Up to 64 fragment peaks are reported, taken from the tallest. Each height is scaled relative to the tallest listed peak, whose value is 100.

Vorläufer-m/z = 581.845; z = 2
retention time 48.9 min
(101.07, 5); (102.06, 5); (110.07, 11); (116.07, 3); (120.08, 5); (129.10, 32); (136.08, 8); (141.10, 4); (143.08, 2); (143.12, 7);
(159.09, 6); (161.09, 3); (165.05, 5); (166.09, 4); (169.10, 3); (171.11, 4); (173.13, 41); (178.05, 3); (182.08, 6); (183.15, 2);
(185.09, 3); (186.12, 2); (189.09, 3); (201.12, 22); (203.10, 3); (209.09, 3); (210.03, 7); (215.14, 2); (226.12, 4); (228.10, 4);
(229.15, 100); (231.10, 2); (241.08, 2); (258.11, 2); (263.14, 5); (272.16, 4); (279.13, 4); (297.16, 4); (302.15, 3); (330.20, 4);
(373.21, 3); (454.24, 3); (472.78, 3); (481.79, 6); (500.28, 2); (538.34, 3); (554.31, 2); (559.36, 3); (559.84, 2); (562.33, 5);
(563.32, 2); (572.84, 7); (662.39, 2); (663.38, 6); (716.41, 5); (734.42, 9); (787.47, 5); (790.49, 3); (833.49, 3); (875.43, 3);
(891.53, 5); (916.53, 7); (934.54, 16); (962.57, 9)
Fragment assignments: 229.15 (y2 +PL), 330.20 (y3 +T), 662.39 (y6 +KGF), 790.49 (y7 +K), 891.53 (y8 +T), 962.57 (y9 +A), 481.79 (y9^2), 538.34 (y10^2 +L), 201.12 (b2 +SL), 272.16 (b3 +A), 373.21 (b4 +T), 833.49 (b8), 934.54 (b9 +T), 472.78 (y9-18^2), 916.53 (b9-18), 173.13 (a2), 572.84 (parent-18^2), 186.12 (internal KG), 120.08 (immonium F)
Suggested sequence: SLATKKGFTPL - 99%
Mods: none | Elemental formula: C54H91N13O15 | Intensity explained: 54% | Organism: Homo sapiens | Residues the ladder does not order: K6-F8, P10-L11

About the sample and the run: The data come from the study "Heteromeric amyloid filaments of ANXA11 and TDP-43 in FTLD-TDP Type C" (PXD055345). Organism: Homo sapiens. The sample: material: prefrontal cortex, sarkosyl-insoluble filament extract; clinical group: FTLD-TDP type C; extract: sarkosyl-insoluble, chymotrypsin digest; fraction: 2. Proteins were cut into peptides with chymotrypsin. Acquired on Q Exactive Plus with HCD.